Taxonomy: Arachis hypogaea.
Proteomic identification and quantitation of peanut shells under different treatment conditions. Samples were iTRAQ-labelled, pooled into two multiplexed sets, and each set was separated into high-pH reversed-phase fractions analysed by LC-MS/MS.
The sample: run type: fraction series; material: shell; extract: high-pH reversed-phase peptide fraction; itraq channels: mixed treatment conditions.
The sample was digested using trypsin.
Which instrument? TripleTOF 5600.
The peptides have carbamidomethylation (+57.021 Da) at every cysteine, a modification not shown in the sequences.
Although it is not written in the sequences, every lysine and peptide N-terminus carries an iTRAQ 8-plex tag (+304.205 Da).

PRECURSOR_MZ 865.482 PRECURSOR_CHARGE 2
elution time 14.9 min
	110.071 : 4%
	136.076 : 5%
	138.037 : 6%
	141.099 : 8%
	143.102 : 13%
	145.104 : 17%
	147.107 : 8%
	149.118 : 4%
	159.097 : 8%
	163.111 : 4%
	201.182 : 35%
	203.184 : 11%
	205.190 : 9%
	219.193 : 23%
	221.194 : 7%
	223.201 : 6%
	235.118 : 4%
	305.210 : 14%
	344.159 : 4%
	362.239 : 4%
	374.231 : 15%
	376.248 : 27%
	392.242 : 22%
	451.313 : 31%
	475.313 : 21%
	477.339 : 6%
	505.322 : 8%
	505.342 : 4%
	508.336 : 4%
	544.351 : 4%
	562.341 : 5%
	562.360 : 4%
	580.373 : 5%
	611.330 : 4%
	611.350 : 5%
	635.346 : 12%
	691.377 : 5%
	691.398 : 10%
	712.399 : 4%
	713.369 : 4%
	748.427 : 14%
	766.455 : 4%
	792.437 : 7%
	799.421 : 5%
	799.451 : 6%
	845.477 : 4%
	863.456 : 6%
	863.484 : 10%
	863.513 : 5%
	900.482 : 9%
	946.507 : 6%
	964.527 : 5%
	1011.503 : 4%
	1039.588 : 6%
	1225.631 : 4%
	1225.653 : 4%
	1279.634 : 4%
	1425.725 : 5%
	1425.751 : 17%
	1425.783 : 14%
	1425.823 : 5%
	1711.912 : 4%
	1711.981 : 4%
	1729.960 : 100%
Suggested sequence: SIGETATWEK - 0.65; else SLGETATWEK - 0.35
These differ only by I and L, which have the same mass.
Peak labels (best match):
	110.071 : 4% [?]
	136.076 : 5% [?]
	138.037 : 6% [?]
	141.099 : 8% [?]
	143.102 : 13% [?]
	145.104 : 17% [?]
	147.107 : 8% [?]
	149.118 : 4% [?]
	159.097 : 8% [?]
	163.111 : 4% [?]
	201.182 : 35% [?]
	203.184 : 11% [?]
	205.190 : 9% [?]
	219.193 : 23% [?]
	221.194 : 7% [?]
	223.201 : 6% [?]
	235.118 : 4% [?]
	305.210 : 14% [intact tag]
	344.159 : 4% [?]
	362.239 : 4% [?]
	374.231 : 15% [?]
	376.248 : 27% [?]
	392.242 : 22% [b1]
	451.313 : 31% [y1]
	475.313 : 21% [?]
	477.339 : 6% [a2]
	505.322 : 8% [b2]
	505.342 : 4% [?]
	508.336 : 4% [?]
	544.351 : 4% [?]
	562.341 : 5% [b3]
	562.360 : 4% [?]
	580.373 : 5% [?]
	611.330 : 4% [?]
	611.350 : 5% [?]
	635.346 : 12% [?]
	691.377 : 5% [?]
	691.398 : 10% [b4]
	712.399 : 4% [?]
	713.369 : 4% [?]
	748.427 : 14% [y3-H2O]
	766.455 : 4% [y3]
	792.437 : 7% [b5]
	799.421 : 5% [?]
	799.451 : 6% [?]
	845.477 : 4% [b6-H2O]
	863.456 : 6% [?]
	863.484 : 10% [b6]
	863.513 : 5% [?]
	900.482 : 9% [?]
	946.507 : 6% [b7-H2O]
	964.527 : 5% [b7]
	1011.503 : 4% [?]
	1039.588 : 6% [y6]
	1225.631 : 4% [y8]
	1225.653 : 4% [?]
	1279.634 : 4% [b9]
	1425.725 : 5% [?]
	1425.751 : 17% [?]
	1425.783 : 14% [?]
	1425.823 : 5% [?]
	1711.912 : 4% [?]
	1711.981 : 4% [?]
	1729.960 : 100% [precursor]